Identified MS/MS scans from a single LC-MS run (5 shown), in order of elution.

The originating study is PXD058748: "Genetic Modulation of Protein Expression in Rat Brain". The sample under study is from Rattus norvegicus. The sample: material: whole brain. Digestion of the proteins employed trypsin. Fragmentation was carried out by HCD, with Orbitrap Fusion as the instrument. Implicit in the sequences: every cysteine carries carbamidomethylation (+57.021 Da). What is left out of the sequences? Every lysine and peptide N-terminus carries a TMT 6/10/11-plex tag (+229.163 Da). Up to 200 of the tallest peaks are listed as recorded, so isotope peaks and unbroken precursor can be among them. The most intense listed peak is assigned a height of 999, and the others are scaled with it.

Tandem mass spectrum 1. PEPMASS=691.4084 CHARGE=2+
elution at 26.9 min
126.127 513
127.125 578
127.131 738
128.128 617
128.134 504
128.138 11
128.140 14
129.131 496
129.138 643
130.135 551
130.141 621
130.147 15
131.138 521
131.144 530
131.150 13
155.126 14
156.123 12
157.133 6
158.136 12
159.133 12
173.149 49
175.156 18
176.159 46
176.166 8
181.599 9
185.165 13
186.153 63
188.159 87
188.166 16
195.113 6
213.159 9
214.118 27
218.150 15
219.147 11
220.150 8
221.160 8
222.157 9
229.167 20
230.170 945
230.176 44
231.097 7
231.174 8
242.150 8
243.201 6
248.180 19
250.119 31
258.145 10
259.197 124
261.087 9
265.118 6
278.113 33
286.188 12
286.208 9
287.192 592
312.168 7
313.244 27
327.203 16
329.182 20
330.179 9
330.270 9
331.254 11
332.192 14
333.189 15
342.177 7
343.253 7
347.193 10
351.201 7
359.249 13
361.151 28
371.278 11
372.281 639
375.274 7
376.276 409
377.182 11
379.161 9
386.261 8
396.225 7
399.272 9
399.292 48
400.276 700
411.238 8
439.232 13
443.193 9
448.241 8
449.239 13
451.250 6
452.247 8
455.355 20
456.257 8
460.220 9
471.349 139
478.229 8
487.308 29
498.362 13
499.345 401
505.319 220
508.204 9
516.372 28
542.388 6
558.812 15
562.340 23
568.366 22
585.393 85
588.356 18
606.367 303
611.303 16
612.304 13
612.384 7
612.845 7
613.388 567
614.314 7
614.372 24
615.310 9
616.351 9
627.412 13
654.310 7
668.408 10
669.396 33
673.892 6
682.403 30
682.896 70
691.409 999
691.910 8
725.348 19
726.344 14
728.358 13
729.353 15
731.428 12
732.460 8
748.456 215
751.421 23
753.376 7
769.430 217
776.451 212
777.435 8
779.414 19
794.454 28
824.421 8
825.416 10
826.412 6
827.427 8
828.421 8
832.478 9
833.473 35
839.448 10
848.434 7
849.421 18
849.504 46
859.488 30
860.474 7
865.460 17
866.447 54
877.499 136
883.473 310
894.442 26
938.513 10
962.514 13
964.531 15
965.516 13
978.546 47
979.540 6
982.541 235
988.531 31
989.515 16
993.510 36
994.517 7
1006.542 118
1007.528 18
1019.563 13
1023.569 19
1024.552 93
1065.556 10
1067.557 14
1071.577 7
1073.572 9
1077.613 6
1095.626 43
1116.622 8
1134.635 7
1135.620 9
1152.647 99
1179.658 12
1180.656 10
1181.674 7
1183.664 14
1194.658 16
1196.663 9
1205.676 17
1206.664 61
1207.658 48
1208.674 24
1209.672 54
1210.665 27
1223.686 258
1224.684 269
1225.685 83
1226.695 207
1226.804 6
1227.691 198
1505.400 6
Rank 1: GIVNYTEK, confident
Intensity explained: 82%
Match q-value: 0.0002
Source protein: Prolyl endopeptidase-like (Prepl, Q5HZA6)
Residues: 651-658
Observed mass: 1380.802 Da
Order not shown by the fragments: none
Annotation: reporter at 126.13, reporter at 127.13, reporter at 127.13, reporter at 128.13, reporter at 128.13, reporter at 128.14, reporter at 128.14, reporter at 129.13, reporter at 129.14, reporter at 130.14, reporter at 130.14, reporter at 130.15, reporter at 131.14, reporter at 131.14, reporter at 131.15, internal IV-CO at 185.17, internal IV at 213.16, internal VN at 214.12, tag ion at 230.17, internal TE at 231.10, tag ion 13C at 231.17, internal NY-CO at 250.12, a1 at 259.20, internal YT at 265.12, internal NY at 278.11, b1 at 287.19, internal IVN at 327.20, y1-NH3 at 359.25, internal NYT-H2O at 361.15, a2 at 372.28, y1 at 376.28, internal VNY at 377.18, internal NYT at 379.16, b2 at 400.28, a3 at 471.35, internal VNYT at 478.23, y2-H2O at 487.31, b3 at 499.35, y2 at 505.32, internal NYTE at 508.20, a4 at 585.39, y3-H2O at 588.36, y3 at 606.37, b4 at 613.39, precursor-H2O 2+ at 682.40, precursor-NH3 2+ at 682.90, precursor 2+ at 691.41, precursor 2+ 13C at 691.91, a5 at 748.46, y4-H2O at 751.42, y4 at 769.43, b5 at 776.45, a6 at 849.50, b6-H2O at 859.49, b6-NH3 at 860.47, y5-H2O at 865.46, y5-NH3 at 866.45, b6 at 877.50, y5 at 883.47, y6-H2O at 964.53, y6-NH3 at 965.52, a7 at 978.55, y6 at 982.54, b7-H2O at 988.53, b7-NH3 at 989.52, b7 at 1006.54, y7-H2O at 1077.61, y7 at 1095.63

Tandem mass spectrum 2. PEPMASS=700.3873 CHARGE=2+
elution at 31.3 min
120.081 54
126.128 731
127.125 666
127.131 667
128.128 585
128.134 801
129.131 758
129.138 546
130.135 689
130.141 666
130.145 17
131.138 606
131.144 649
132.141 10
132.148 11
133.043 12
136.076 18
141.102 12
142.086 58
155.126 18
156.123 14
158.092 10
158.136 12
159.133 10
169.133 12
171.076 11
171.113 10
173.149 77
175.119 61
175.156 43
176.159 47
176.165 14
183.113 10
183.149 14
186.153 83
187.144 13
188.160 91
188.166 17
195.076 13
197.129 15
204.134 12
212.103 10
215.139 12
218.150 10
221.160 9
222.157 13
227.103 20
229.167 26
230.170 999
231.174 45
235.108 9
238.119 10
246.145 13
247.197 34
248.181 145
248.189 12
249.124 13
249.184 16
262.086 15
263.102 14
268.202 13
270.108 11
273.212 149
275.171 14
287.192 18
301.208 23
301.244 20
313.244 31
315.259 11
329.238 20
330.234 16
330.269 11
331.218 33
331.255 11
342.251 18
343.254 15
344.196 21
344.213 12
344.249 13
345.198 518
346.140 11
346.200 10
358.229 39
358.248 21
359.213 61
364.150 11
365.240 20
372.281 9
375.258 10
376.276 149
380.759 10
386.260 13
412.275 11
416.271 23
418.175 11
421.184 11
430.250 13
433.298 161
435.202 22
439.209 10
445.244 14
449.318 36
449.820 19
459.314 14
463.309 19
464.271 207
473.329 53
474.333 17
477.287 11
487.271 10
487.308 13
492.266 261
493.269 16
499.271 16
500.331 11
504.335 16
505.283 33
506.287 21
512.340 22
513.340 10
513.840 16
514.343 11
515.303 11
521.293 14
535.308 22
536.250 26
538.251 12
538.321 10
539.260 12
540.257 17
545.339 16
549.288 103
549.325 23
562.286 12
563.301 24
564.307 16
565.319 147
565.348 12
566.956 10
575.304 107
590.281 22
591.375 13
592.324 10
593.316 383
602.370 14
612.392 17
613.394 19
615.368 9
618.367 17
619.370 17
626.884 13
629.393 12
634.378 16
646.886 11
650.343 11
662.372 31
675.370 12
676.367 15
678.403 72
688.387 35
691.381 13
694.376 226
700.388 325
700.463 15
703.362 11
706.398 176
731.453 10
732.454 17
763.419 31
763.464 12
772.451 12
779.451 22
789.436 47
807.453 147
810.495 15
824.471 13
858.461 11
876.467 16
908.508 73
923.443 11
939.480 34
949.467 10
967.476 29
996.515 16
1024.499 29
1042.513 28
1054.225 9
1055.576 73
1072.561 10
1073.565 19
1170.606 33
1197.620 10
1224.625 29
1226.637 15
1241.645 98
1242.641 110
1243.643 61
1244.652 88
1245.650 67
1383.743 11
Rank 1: DFTITCGK, confident
Intensity explained: 77%
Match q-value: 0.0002
Source protein: Zinc finger FYVE domain-containing protein (Zfyve9, A6JYW0)
Residues: 1220-1227
Observed mass: 1398.760 Da
Order not shown by the fragments: none
Annotation: immonium F at 120.08, reporter at 126.13, reporter at 127.13, reporter at 127.13, reporter at 128.13, reporter at 128.13, reporter at 129.13, reporter at 129.14, reporter at 130.14, reporter at 130.14, reporter at 130.15, reporter at 131.14, reporter at 131.14, reporter 13C at 132.14, reporter 13C at 132.15, immonium C(cam) at 133.04, internal TI-CO at 187.14, internal TI-H2O at 197.13, internal TI at 215.14, tag ion at 230.17, tag ion 13C at 231.17, internal FT at 249.12, internal TC at 262.09, b1 at 345.20, b1 13C at 346.20, y1 at 376.28, y2-NH3 at 416.27, y2 at 433.30, a2 at 464.27, b2 at 492.27, b2 13C at 493.27, a3 at 565.32, b3-H2O at 575.30, b3 at 593.32, y4-H2O at 676.37, a4 at 678.40, b4-H2O at 688.39, precursor-H2O 2+ at 691.38, y4 at 694.38, precursor 2+ at 700.39, b4 at 706.40, a5 at 779.45, b5-H2O at 789.44, b5 at 807.45, y6 at 908.51, a6 at 939.48, b6-H2O at 949.47, b6 at 967.48, b7 at 1024.50, y7 at 1055.58

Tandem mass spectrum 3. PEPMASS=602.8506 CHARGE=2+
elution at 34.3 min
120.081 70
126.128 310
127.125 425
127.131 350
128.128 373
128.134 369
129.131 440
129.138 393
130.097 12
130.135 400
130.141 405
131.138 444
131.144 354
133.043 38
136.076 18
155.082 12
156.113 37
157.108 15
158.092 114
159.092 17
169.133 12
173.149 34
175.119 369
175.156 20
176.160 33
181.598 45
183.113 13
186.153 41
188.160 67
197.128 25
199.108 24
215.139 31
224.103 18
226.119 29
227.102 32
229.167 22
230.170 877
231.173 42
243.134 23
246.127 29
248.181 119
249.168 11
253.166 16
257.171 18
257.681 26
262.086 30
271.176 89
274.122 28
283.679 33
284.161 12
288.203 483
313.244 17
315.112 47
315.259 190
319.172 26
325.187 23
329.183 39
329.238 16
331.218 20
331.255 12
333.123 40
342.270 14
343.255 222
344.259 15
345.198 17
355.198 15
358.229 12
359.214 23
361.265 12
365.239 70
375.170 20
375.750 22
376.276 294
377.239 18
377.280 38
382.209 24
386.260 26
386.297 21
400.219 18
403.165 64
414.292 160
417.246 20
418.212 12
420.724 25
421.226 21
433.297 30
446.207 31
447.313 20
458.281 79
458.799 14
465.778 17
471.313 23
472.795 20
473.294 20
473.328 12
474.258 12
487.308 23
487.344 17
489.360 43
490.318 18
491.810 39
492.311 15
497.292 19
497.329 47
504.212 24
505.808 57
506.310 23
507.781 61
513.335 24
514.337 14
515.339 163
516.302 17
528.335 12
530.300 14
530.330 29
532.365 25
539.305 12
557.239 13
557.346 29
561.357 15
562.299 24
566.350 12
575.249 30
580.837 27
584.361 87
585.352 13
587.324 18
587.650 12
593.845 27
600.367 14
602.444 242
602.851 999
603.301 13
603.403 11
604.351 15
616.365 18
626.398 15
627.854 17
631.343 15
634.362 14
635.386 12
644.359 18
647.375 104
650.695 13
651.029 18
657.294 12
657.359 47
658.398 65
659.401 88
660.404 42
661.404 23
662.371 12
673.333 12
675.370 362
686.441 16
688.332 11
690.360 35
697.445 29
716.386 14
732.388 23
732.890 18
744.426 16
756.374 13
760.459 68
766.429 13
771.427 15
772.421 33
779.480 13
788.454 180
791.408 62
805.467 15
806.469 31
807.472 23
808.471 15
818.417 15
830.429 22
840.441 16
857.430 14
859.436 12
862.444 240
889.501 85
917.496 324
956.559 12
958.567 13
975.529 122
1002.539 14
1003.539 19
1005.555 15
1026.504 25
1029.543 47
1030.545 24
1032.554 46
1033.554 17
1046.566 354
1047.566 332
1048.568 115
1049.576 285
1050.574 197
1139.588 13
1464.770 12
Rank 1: IATCLELR, confident
Intensity explained: 66%
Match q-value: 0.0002
Observed mass: 1203.687 Da
Order not shown by the fragments: none
Annotation: reporter at 126.13, reporter at 127.13, reporter at 127.13, reporter at 128.13, reporter at 128.13, reporter at 129.13, reporter at 129.14, reporter at 130.14, reporter at 130.14, reporter at 131.14, reporter at 131.14, immonium C(cam) at 133.04, y1-H2O at 157.11, y1-NH3 at 158.09, y1 at 175.12, internal LE-CO at 215.14, tag ion at 230.17, tag ion 13C at 231.17, internal LE at 243.13, internal CL-CO at 246.13, internal TC at 262.09, y2-NH3 at 271.18, internal CL at 274.12, y2 at 288.20, internal ATC-H2O at 315.11, a1 at 315.26, internal ATC at 333.12, b1 at 343.26, b1 13C at 344.26, internal TCL at 375.17, a2 at 386.30, y3-NH3 at 400.22, internal CLE at 403.17, b2 at 414.29, y3 at 417.25, internal ATCL at 446.21, a3 at 487.34, b3-H2O at 497.33, internal TCLE at 504.21, b3 at 515.34, y4 at 530.33, precursor-H2O 2+ at 593.85, precursor 2+ at 602.85, a4 at 647.38, b4-H2O at 657.36, y5-NH3 at 673.33, b4 at 675.37, y5 at 690.36, a5 at 760.46, b5 at 788.45, y6 at 791.41, y7 at 862.44, a6 at 889.50, b6 at 917.50

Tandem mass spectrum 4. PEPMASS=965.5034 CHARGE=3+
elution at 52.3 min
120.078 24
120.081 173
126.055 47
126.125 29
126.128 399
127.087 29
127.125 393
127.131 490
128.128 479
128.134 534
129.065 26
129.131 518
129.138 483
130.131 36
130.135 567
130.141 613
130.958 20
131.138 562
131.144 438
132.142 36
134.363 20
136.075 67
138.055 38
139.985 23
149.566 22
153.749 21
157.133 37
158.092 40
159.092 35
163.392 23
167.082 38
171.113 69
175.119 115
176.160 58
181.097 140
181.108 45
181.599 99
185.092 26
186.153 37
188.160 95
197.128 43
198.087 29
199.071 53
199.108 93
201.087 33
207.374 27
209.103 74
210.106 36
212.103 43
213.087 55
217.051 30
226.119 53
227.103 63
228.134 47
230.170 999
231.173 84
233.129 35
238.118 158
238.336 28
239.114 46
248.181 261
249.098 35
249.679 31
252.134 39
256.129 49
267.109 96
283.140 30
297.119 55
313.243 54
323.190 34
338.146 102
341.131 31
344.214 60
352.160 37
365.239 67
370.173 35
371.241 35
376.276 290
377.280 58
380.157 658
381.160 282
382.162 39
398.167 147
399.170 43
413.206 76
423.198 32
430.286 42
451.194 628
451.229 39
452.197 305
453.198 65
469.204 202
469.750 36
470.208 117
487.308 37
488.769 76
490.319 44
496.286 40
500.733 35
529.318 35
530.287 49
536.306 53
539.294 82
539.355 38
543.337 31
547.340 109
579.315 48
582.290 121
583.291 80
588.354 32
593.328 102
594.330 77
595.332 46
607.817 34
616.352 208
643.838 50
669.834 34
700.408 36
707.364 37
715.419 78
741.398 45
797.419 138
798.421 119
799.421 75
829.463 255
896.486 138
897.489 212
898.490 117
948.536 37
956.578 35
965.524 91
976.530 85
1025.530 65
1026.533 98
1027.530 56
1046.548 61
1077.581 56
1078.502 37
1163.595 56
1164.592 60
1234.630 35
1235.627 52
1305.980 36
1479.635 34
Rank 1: SLGEVNFTATAEALQSPELCGNK, confident
Intensity explained: 49%
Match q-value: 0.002
Observed mass: 2893.488 Da
Order not shown by the fragments: S1-L2, A9-S16, P17-C20
Annotation: immonium F at 120.08, reporter at 126.13, reporter at 126.13, reporter at 127.13, reporter at 127.13, reporter at 128.13, reporter at 128.13, reporter at 129.13, reporter at 129.14, reporter at 130.13, reporter at 130.14, reporter at 130.14, reporter at 131.14, reporter at 131.14, reporter 13C at 132.14, tag ion at 230.17, tag ion 13C at 231.17, y1 at 376.28, y1 13C at 377.28, b2 at 430.29, b3 at 487.31, y2 at 490.32, y3 at 547.34, a4 at 588.35, b4 at 616.35, b5 at 715.42, b6 at 829.46, a7 at 948.54, b7 at 976.53, y7 at 1046.55, b8 at 1077.58

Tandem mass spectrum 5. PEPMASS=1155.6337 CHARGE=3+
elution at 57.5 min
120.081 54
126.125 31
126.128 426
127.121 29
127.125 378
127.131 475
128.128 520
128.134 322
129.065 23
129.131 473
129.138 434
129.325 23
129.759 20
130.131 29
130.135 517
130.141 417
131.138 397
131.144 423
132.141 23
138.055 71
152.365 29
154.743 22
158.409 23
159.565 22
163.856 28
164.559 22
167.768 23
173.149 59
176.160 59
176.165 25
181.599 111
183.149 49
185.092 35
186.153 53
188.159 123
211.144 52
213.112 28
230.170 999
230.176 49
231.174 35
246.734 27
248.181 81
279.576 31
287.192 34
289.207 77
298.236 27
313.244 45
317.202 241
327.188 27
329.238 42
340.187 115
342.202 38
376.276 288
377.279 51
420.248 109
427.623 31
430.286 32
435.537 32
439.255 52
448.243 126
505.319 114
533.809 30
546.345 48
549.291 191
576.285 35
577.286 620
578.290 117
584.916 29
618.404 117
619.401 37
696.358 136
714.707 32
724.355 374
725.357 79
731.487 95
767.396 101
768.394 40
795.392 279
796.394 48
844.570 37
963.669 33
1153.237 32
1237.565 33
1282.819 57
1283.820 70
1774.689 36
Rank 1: SMEFAPSEGAGTQDSTKPLEVLLLEK, fairly confident
Intensity explained: 87%
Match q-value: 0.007
Observed mass: 3463.879 Da
Order not shown by the fragments: P6-K17, P18-V21
Annotation: immonium F at 120.08, reporter at 126.13, reporter at 126.13, reporter at 127.12, reporter at 127.13, reporter at 127.13, reporter at 128.13, reporter at 128.13, internal GA at 129.07, reporter at 129.13, reporter at 129.14, reporter at 130.13, reporter at 130.14, reporter at 130.14, reporter at 131.14, reporter at 131.14, reporter 13C at 132.14, internal PL-CO at 183.15, internal PS at 185.09, internal PL at 211.14, tag ion at 230.17, tag ion 13C at 231.17, a1 at 289.21, b1 at 317.20, internal PLE at 340.19, internal LEV at 342.20, y1 at 376.28, y1 13C at 377.28, a2 at 420.25, internal PLEV at 439.26, b2 at 448.24, y2 at 505.32, internal STK at 546.35, a3 at 549.29, b3 at 577.29, b3 13C at 578.29, y3 at 618.40, a4 at 696.36, b4 at 724.36, b4 13C at 725.36, y4 at 731.49, a5 at 767.40, a5 13C at 768.39, b5 at 795.39, b5 13C at 796.39, y5 at 844.57, y9 at 1282.82, y9 13C at 1283.82